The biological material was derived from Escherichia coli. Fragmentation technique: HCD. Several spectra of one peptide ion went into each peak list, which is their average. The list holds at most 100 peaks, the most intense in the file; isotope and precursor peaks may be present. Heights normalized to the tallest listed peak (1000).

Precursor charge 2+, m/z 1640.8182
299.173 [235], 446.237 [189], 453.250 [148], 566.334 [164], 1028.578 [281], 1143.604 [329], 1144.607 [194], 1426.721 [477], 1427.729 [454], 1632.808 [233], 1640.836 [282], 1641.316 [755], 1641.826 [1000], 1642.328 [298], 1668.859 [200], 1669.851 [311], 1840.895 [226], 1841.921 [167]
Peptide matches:
  NALATIAQAQEESLGDNKPADDLLNLEGVDR - tentative
Fragment ions: [(299.173, "b3"), (446.237, "y4"), (453.250, "b5-H2O"), (566.334, "b6-H2O"), (1028.578, "y9"), (1143.604, "y10"), (1144.607, "y10 iso1"), (1426.721, "y13"), (1427.729, "y13 iso1"), (1640.836, "parent++"), (1641.316, "parent++ iso1"), (1641.826, "parent++ iso2"), (1642.328, "parent++ iso3"), (1668.859, "y15"), (1669.851, "y15 iso1"), (1840.895, "y17"), (1841.921, "y17 iso1")]